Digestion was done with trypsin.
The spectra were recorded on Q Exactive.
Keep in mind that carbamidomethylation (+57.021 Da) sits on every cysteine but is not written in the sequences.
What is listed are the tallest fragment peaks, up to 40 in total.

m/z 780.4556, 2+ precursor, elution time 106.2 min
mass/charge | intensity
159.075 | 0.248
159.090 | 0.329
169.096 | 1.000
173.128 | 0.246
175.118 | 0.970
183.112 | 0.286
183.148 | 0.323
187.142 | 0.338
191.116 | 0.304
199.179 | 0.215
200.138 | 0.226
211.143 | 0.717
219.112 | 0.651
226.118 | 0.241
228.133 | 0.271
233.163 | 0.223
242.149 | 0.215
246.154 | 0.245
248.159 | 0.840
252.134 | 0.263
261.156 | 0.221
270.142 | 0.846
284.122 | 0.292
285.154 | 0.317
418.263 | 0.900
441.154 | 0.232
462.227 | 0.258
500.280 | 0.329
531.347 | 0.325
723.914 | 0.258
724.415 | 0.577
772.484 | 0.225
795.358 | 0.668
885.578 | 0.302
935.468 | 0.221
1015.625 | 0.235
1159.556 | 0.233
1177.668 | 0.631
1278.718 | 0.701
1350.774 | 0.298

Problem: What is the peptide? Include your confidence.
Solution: IPATYEIQLLGITK
Match confidence: 0.99

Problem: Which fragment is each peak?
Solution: y2 = 248.159, y4 = 418.263, y5 = 531.347, y7 = 772.484, y8 = 885.578, y10 = 1177.668, y11 = 1278.718, y13²⁺ = 723.914, b2 = 211.143, a2 = 183.148, int PAT-H2O = 252.134, int PAT = 270.142